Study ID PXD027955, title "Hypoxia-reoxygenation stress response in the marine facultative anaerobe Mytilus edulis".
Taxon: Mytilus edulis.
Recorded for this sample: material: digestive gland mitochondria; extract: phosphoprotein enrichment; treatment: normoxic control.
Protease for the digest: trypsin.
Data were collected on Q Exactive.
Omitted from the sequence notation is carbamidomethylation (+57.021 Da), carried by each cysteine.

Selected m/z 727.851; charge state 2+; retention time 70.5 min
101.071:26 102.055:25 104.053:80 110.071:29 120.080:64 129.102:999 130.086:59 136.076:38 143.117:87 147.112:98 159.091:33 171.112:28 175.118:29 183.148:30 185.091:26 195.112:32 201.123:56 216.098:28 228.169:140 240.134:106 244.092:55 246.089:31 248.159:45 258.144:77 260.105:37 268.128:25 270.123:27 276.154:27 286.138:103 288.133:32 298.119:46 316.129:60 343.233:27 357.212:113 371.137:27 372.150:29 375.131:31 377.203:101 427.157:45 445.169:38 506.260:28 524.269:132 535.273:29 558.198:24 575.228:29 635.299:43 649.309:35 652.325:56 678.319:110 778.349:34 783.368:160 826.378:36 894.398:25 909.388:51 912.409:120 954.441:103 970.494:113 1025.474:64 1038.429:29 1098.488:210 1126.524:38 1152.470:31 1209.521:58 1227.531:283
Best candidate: VKEWEMQFTEK [almost certain, 99%]
Mods: none
Molecular formula: C66H99N15O20S
Calculated mass: 1453.6912 Da
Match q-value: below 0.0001
From protein: PGRMC1_2 (MEDL_12809, A0A8S3QME0)
Position in protein: 147-157
Taxon: Mytilus edulis
Peak annotations:
| m/z | ion |
|---|---|
| 101.071 | imm. Q |
| 102.055 | imm. E |
| 104.053 | imm. M |
| 120.080 | imm. F |
| 129.102 | y1-H2O |
| 130.086 | y1-NH3 |
| 147.112 | y1 |
| 159.091 | imm. W |
| 228.169 | b2 |
| 258.144 | y2-H2O |
| 260.105 | internal MQ |
| 276.154 | y2 |
| 288.133 | internal EW-CO |
| 298.119 | internal EW-H2O |
| 316.129 | internal EW |
| 357.212 | b3 |
| 377.203 | y3 |
| 427.157 | internal EWE-H2O |
| 445.169 | internal EWE |
| 506.260 | y4-H2O |
| 524.269 | y4 |
| 575.228 | internal WEMQ |
| 635.299 | y5-NH3 |
| 652.325 | y5 |
| 678.319 | y10++ |
| 783.368 | y6 |
| 894.398 | y7-H2O |
| 912.409 | y7 |
| 1098.488 | y8 |
| 1209.521 | y9-H2O |
| 1227.531 | y9 |